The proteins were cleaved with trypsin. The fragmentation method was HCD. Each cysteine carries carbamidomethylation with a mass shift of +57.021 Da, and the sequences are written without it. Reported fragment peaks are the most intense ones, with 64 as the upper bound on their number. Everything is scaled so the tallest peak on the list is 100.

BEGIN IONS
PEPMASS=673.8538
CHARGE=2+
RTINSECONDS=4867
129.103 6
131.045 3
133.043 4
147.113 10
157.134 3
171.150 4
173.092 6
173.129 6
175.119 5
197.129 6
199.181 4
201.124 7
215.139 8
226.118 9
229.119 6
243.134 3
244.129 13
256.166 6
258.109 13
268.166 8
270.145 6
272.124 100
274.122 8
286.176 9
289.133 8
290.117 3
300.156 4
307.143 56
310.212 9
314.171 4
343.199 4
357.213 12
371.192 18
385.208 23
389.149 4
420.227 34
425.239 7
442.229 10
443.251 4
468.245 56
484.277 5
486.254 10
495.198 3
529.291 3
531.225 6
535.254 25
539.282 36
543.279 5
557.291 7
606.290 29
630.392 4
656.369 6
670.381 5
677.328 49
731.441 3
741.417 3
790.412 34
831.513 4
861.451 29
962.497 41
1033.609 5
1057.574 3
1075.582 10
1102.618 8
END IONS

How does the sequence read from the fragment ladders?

Since the precursor at m/z 673.8538 has charge 2+, its neutral mass is 1345.693 Da.

y ladder, starting at 19.018 for water plus a proton, read from the C-terminus:
y1 147.113: +128.095 = K
y2 307.143: +160.030 = C(+57.02)
y3 420.227: +113.084 = L/I
y4 535.254: +115.027 = D
y5 606.290: +71.036 = A
y6 677.328: +71.038 = A
y7 790.412: +113.084 = L/I
y8 861.451: +71.039 = A
y9 962.497: +101.046 = T
y10 1075.582: +113.085 = L/I
How far from the last y ion to MH+? 271.12 = a gap that could be D + R

b series, N-terminal residue first, counted from a proton (1.007):
b2 272.124: +271.117 = a gap that could be D + R
b3 385.208: +113.084 = L/I
b4 486.254: +101.046 = T
b5 557.291: +71.037 = A
b6 670.381: +113.090 = L/I
b7 741.417: +71.036 = A

So far the sequence reads [271.117]LTALAADLCK, with masses in place of the unread parts. Leu and Ile weigh the same, so both are written L.

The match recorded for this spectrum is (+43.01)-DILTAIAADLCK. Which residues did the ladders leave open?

- (+43.01)-DI: calculated 271.117, observed 271.117
Its calculated mass is 1345.691 Da, and the precursor gives 1345.693.

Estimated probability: 99%
Fragment matches: y1-H2O (129.103); a1 (131.045); imm(C(cam)) (133.043); y1 (147.113); int(TA) (173.092); int(LT-H2O) (197.129); int(DL-CO) (201.124); int(LT) (215.139); int(DL) (229.119); a2 (244.129); int(AIA) (256.166); int(AAD) (258.109); int(LTA-H2O) (268.166); b2 (272.124); int(LC) (274.122); int(LTA) (286.176); y2-H2O (289.133); y2-NH3 (290.117); int(ADL) (300.156); y2 (307.143); a3 (357.213); int(IAAD) (371.192); b3 (385.208); int(DLC) (389.149); y3 (420.227); b4-H2O (468.245); b4 (486.254); y10-H2O²⁺ (529.291); y4 (535.254); b5-H2O (539.282); b5 (557.291); y5 (606.290); b6 (670.381); y6 (677.328); b7 (741.417); y7 (790.412); y8 (861.451); y9 (962.497); y10-H2O (1057.574); y10 (1075.582)